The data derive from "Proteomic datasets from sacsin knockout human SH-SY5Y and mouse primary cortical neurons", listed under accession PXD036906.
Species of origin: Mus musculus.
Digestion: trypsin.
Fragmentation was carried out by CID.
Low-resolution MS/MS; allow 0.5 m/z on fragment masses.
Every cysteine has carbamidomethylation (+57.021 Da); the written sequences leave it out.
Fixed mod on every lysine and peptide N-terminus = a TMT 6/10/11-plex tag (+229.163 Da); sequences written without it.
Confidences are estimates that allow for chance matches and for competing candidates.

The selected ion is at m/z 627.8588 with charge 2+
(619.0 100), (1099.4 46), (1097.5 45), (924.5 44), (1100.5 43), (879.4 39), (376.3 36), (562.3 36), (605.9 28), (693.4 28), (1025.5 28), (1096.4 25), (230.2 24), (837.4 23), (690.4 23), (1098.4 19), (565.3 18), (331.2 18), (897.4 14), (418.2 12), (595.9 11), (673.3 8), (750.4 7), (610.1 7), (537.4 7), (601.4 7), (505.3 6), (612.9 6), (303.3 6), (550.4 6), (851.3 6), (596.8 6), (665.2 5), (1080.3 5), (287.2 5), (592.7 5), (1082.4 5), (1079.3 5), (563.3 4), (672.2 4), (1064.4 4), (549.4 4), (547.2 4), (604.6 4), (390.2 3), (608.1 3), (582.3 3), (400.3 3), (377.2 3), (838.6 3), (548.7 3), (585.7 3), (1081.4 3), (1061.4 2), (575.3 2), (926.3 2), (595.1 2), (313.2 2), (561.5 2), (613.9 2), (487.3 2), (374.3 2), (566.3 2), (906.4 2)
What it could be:
1) TSFQGEK (0.99)
Formula: C50[13C]8H93N11[15N]2O17 | Monoisotopic mass: 1253.7021 Da | Error: +0.7 ppm | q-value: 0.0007 | Protein: Transmembrane protein 179 (Tmem179, Q8BHH9)
Annotated peaks: a1 = 303.3, b1 = 331.2, y1 = 376.3, y1 M+1 = 377.2, a2 = 390.2, b2-18 = 400.3, b2 = 418.2, y2-18 = 487.3, y2 = 505.3, a3 = 537.4, b3-18 = 547.2, y3 = 562.3, y3 M+1 = 563.3, b3 = 565.3, b3 M+1 = 566.3, prec-18^2+ = 619.0, y4-17 = 673.3, y4 = 690.4, b4 = 693.4, b5 = 750.4, y5 = 837.4, b6 = 879.4, y6 = 924.5